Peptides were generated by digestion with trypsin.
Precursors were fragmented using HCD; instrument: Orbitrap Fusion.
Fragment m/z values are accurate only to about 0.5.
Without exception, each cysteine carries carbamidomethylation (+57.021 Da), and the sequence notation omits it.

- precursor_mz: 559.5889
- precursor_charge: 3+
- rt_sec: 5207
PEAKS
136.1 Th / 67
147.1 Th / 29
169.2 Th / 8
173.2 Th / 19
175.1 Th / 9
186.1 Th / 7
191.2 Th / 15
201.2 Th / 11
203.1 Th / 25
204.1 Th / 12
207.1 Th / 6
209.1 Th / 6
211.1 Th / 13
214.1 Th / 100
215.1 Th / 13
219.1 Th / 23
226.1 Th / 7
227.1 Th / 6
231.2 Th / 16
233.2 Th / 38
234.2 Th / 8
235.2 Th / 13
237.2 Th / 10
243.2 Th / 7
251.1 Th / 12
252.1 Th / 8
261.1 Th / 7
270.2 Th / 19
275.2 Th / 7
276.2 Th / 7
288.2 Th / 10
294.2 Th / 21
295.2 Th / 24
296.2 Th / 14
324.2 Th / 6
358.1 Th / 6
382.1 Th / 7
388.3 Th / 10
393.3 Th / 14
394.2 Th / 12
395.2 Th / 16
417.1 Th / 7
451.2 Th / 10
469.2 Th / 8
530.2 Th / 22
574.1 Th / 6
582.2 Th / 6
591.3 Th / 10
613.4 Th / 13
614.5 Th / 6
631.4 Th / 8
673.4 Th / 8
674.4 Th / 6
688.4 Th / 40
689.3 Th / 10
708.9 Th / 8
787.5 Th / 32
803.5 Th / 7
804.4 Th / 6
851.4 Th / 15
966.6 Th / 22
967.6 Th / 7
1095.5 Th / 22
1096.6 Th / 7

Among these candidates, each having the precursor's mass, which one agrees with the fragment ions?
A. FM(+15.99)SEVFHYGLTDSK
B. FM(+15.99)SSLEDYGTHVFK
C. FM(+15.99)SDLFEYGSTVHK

Candidate B, FM(+15.99)SSLEDYGTHVFK. Ion matches (b and y): 6 for A, 13 for B and 3 for C.

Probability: 0.99
Peak assignments: 147.1 [y1 +K] | 294.2 [y2 +F] | 393.3 [y3 +V] | 530.2 [y4 +H] | 631.4 [y5 +T] | 688.4 [y6 +G] | 851.4 [y7 +Y] | 966.6 [y8 +D] | 1095.5 [y9 +E] | 295.2 [b2 +FM(+15.99)] | 382.1 [b3 +S] | 469.2 [b4 +S] | 582.2 [b5 +L] | 276.2 [y2-18] | 613.4 [y5-18] | 451.2 [b4-18] | 136.1 [imm. Y] | 614.5 [y5-18+i] | 689.3 [y6+i] | 967.6 [y8+i] | 1096.6 [y9+i]